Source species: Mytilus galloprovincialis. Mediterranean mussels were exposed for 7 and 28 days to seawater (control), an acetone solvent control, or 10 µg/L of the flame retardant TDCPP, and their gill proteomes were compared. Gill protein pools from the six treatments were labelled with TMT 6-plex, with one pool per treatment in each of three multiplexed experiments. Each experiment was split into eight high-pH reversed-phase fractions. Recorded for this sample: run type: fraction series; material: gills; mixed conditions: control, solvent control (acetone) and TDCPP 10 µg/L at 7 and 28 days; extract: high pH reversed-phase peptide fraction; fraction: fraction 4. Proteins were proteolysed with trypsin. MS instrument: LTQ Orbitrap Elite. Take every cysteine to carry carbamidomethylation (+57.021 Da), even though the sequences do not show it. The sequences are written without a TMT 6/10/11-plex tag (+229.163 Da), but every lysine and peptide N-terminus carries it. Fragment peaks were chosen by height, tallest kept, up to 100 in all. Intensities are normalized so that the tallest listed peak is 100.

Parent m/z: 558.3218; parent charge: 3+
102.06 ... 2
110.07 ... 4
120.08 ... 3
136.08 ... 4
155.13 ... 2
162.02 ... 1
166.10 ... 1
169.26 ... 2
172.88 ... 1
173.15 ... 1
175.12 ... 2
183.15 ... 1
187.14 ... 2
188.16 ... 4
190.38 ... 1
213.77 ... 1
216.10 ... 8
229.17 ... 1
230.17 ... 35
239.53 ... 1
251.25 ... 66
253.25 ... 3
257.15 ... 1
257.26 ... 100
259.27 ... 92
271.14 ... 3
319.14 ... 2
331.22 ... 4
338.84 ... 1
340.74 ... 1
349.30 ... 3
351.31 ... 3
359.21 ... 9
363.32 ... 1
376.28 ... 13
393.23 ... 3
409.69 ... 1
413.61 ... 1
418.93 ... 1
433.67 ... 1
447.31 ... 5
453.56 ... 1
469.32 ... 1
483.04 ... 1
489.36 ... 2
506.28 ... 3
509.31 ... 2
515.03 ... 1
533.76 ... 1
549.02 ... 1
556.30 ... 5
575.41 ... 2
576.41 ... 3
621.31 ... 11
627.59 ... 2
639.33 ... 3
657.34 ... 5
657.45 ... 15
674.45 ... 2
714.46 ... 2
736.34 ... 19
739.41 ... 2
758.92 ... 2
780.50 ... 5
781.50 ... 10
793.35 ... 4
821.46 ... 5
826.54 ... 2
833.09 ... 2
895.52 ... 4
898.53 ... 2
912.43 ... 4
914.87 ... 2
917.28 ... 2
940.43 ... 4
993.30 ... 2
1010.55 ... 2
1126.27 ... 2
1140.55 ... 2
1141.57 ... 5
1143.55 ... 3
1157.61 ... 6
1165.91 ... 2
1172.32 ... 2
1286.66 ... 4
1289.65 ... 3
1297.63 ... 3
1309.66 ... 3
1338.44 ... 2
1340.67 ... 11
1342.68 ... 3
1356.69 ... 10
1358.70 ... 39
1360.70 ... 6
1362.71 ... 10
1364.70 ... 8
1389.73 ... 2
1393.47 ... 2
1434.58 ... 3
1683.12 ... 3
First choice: EFDDGFKK, probability 90%
Chemical formula: C69[13C]12H124N13[15N]3O21; Monoisotopic mass: 1671.9441 Da; Intensity explained: 17%; Backbone bonds with an ion: 7 of 7; Protein: Protein kinase C and casein kinase substrate in neurons protein (MGAL_10B024475, A0A8B6CA66); Residues: 128-135; Organism: Mytilus galloprovincialis
Fragment ions:
- 102.06: imm. E
- 120.08: imm. F
- 230.17: tag ion
- 331.22: a1
- 359.21: b1
- 376.28: y1
- 469.32: y4(2+)
- 506.28: b2
- 621.31: b3
- 736.34: b4
- 793.35: b5
- 912.43: a6
- 940.43: b6